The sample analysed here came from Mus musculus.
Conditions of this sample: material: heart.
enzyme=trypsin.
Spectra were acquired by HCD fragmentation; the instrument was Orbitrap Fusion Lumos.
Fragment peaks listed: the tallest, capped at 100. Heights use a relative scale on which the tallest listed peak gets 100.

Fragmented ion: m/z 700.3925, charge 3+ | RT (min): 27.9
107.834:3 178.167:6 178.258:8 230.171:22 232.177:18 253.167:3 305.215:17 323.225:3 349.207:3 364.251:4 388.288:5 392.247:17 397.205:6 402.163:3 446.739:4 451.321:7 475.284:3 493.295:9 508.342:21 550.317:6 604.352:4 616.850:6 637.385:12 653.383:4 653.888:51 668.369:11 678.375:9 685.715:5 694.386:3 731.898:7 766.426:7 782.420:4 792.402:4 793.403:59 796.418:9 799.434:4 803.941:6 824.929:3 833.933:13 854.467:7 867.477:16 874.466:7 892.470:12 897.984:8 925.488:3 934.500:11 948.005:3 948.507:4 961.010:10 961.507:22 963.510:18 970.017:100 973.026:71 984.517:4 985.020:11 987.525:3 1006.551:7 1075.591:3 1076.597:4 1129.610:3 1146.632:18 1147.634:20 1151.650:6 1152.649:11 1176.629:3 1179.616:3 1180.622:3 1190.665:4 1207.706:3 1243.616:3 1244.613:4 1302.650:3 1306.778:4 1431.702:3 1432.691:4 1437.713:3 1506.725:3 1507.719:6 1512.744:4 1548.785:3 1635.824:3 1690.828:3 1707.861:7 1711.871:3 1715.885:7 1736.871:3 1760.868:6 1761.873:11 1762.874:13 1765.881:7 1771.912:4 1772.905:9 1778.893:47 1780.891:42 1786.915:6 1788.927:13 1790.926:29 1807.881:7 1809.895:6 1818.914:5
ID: [+304.2071]-STGQDVALRTEEGK[+304.2071]
Conf.: 0.99
Modified residues: a TMTpro tag on the N-terminus and a TMTpro tag on K14
Monoisotopic mass: 2098.1515 Da
Precursor mass error: +2.0 ppm
Share of listed intensity explained: 33%
Cleavages seen: 13 of 13
Protein: Titin (Ttn, A2ASS6)
Protein's organism: Mus musculus
Observed mass: 2098.156 Da
Interpreted peaks: y1 (451.32), y2 (508.34), y3 (637.39), y4 (766.43), y5 (867.48), y8 (1207.71), y8++ (604.35), y9 (1306.78), y9++ (653.89), y12++ (803.94), y13++ (854.47), b1 (392.25), b2 (493.30), b3 (550.32), b4 (678.38), b5 (793.40), b6 (892.47), b7 (963.51), b8 (1076.60), b9++ (616.85), b11++ (731.90), b12++ (796.42), b13++ (824.93), y6-NH3 (1006.55), y8-NH3 (1190.67), b2-H2O (475.28), b6-H2O (874.47), a1 (364.25), precursor-H2O+++ (694.39), int TGQD (402.16), intact tag (305.22)